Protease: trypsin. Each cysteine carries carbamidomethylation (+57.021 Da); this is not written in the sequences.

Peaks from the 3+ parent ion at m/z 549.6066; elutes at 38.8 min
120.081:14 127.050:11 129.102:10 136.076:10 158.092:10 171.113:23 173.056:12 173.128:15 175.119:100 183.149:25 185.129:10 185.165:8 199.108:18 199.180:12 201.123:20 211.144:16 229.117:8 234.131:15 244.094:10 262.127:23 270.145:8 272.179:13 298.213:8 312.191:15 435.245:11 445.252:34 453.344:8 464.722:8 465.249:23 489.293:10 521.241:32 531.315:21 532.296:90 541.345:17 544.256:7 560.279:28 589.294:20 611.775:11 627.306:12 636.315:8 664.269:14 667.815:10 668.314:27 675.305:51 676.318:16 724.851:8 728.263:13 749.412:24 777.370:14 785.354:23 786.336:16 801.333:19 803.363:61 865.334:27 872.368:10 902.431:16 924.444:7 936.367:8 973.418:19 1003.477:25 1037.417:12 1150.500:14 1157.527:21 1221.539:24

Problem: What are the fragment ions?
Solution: 175.12 y1 +R; 445.25 y4 +GNV; 560.28 y5 +D; 675.31 y6 +D; 803.36 y7 +Q; 902.43 y8 +V; 1003.48 y9 +T; 173.06 b2 +GD; 244.09 b3 +A; 158.09 y1-NH3; 785.35 y7-H2O; 786.34 y7-NH3

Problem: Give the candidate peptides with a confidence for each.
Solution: GDASTVLTVQDDGNVR [confident, 99%]

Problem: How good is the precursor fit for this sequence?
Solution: We calculate m/z 549.6042, so the error is +4.4 ppm.

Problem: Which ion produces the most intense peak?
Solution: The peak at m/z 175.119 is assigned to y1, which represents the last residue (R), charge 1+.

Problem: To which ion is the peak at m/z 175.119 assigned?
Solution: What appears at m/z 175.119 is y1, namely the last residue (R), charge 1+.

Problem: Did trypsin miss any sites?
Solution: None present.